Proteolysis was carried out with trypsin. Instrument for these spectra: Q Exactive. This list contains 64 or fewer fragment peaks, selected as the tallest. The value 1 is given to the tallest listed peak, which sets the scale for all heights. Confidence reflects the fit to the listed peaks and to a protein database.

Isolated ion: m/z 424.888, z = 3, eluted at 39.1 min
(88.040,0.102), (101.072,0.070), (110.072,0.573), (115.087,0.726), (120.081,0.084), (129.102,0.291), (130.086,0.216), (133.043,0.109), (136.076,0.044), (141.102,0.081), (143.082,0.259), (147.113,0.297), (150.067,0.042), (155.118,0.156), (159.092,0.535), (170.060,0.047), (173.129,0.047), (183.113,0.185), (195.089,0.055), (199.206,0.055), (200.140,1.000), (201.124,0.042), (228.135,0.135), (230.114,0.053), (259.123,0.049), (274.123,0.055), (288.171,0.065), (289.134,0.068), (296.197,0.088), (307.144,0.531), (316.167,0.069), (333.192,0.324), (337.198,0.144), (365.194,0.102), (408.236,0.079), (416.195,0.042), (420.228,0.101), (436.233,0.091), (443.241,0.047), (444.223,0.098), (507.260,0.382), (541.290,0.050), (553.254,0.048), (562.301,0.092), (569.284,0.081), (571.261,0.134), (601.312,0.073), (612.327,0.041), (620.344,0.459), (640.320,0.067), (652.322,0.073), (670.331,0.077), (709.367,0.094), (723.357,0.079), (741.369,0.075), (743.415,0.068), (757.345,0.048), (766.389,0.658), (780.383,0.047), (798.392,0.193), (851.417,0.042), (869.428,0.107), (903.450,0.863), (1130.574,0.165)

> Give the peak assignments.
y1 147.113
y2 333.192
y4 562.301
y5 709.367
y6 766.389
y7 903.450
y10 1130.574
y11(2+) 601.312
b2 143.082
y1-H2O 129.102
y1-NH3 130.086
y2-NH3 316.167
y3-H2O 443.241
y3-NH3 444.223
a2 115.087
internal-HG 195.089
internal-GGL 228.135
internal-TQ 230.114
internal-GGLH 365.194
internal-TQW 416.195
imm Q 101.072
imm H 110.072
imm F 120.081
imm W 159.092

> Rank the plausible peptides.
AAGGLHGFTQWK
Confidence: firm

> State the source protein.
Queuine tRNA-ribosyltransferase (tgt, A0A0B7GVY5, Treponema phagedenis), residues 78 to 89.

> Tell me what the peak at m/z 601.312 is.
What appears at m/z 601.312 is y11(2+), namely the last 11 residues (AGGLHGFTQWK), charge 2+.